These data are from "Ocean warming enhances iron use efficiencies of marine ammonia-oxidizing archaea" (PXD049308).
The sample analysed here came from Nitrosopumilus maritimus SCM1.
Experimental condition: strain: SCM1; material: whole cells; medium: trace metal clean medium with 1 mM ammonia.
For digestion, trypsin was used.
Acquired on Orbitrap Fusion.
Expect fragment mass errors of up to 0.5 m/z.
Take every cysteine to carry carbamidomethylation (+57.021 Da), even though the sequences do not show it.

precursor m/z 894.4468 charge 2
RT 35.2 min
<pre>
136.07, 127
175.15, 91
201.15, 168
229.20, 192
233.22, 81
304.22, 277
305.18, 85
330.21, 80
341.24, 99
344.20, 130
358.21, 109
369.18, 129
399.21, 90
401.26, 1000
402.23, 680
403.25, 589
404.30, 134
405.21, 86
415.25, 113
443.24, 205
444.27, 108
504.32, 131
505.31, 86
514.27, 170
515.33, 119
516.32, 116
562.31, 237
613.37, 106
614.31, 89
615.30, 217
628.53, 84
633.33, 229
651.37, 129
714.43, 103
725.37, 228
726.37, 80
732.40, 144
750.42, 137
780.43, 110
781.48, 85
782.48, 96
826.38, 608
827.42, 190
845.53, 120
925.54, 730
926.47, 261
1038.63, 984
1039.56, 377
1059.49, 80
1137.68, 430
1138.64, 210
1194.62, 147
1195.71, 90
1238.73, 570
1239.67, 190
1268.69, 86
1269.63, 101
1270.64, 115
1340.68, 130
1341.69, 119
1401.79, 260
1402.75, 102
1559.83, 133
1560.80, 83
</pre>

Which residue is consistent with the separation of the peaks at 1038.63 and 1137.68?
The distance between the peaks is 99.05, which fits the residue mass of valine (V), 99.07.

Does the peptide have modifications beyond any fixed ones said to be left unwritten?
Modifications to report: none.

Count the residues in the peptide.
It has 16 residues.

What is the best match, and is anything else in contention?
* VEGTYTVIVTYGSENR [almost certain]

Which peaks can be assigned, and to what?
| m/z | ion |
|---|---|
| 175.15 | y1 +R |
| 505.31 | y4 +SEN |
| 562.31 | y5 +G |
| 725.37 | y6 +Y |
| 826.38 | y7 +T |
| 925.54 | y8 +V |
| 1038.63 | y9 +I |
| 1137.68 | y10 +V |
| 1238.73 | y11 +T |
| 1401.79 | y12 +Y |
| 1559.83 | y14 +GT |
| 780.43 | y14(2+) |
| 229.20 | b2 +VE |
| 651.37 | b6 |
| 750.42 | b7 +V |
| 401.26 | y3-17 |
| 369.18 | b4-18 |
| 633.33 | b6-18 |
| 732.40 | b7-18 |
| 845.53 | b8-18 |
| 201.15 | a2 |
| 136.07 | imm. Y |
| 726.37 | y6 M+1 |
| 827.42 | y7 M+1 |
| 926.47 | y8 M+1 |
| 1039.56 | y9 M+1 |
| 1138.64 | y10 M+1 |
| 1239.67 | y11 M+1 |
| 1402.75 | y12 M+1 |
| 1560.80 | y14 M+1 |